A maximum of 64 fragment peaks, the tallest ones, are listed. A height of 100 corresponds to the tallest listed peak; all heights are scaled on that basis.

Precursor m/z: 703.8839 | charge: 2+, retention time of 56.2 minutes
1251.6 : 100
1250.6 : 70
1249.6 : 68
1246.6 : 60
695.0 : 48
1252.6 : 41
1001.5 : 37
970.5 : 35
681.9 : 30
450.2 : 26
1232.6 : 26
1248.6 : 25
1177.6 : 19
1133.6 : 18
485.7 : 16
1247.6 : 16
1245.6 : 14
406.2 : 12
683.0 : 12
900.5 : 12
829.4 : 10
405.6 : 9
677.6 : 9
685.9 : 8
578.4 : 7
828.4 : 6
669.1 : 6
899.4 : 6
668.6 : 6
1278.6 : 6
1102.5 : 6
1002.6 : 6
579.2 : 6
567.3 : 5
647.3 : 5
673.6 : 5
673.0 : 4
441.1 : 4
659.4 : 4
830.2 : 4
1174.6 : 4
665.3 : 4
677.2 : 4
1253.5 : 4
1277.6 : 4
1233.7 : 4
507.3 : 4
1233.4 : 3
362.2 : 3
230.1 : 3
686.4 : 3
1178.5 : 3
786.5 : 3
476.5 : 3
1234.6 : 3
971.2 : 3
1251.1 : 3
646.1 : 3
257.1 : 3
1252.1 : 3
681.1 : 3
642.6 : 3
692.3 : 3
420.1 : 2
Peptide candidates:
1. (tmtpro)-TTASYAAYVR (secure, 99%)
PTMs: a TMTpro tag on the N-terminus
Intensity explained: 28%
Backbone bonds with an ion: 9 of 9
Source protein: Putative secreted protein (KY5_3505, A0A291QAL8)
Position in protein: 493-502
Observed mass: 1405.753 Da
Stretches of unproven order: none
Assignments: parent-H2O++ = 695.0; y9+ = 1001.5; b7+ = 970.5; b9+ = 1232.6; b8+ = 1133.6; b1+ = 406.2; y8+ = 900.5; y7+ = 829.4; b3+ = 578.4; b5+ = 828.4; b6+ = 899.4; y9+ iso1 = 1002.6; b4-H2O+ = 647.3; y7+ iso1 = 830.2; b4+ = 665.3; b2+ = 507.3; y2-NH3+ = 257.1; y3-NH3+ = 420.1

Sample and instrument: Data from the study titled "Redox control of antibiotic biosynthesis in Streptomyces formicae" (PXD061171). Sample origin: Streptomyces formicae. Recorded for this sample: material: whole-cell biomass; medium: SFM agar; time: 5 days growth. Proteins were subjected to digestion with trypsin. Measured on Orbitrap Eclipse (CID). The fragment scans are low resolution (about ±0.5 m/z).